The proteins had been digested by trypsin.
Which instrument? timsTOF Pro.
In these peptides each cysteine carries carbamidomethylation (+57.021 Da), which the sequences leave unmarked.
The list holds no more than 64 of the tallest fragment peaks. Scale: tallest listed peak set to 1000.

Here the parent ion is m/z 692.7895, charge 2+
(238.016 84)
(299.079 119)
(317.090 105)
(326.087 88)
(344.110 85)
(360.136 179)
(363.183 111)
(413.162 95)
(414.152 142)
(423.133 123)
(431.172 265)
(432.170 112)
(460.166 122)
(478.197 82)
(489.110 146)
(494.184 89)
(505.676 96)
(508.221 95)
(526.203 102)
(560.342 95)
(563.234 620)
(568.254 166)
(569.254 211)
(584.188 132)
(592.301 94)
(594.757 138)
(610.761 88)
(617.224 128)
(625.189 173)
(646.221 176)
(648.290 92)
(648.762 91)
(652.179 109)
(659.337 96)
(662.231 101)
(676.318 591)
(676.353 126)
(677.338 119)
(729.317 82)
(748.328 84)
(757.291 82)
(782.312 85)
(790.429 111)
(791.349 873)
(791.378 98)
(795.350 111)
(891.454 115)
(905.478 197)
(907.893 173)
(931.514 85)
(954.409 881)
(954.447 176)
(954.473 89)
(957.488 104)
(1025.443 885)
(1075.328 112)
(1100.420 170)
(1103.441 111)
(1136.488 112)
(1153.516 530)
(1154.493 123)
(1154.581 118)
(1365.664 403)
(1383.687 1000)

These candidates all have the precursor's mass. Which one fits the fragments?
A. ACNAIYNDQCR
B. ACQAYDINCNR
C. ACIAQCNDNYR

B: ACQAYDINCNR. The b and y ion matches total 1 for A, 8 for B and 1 for C.

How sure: confident, 99%
Identified fragments: 360.136 b3 | 413.162 b4-18 | 414.152 b4-17 | 431.172 b4 | 432.170 y3-17 | 478.197 int(QAYD) | 563.234 y4 | 568.254 y9-18^2 | 648.762 y10-17^2 | 676.318 y5 | 791.349 y6 | 954.409 y7 | 1025.443 y8 | 1136.488 y9-17 | 1153.516 y9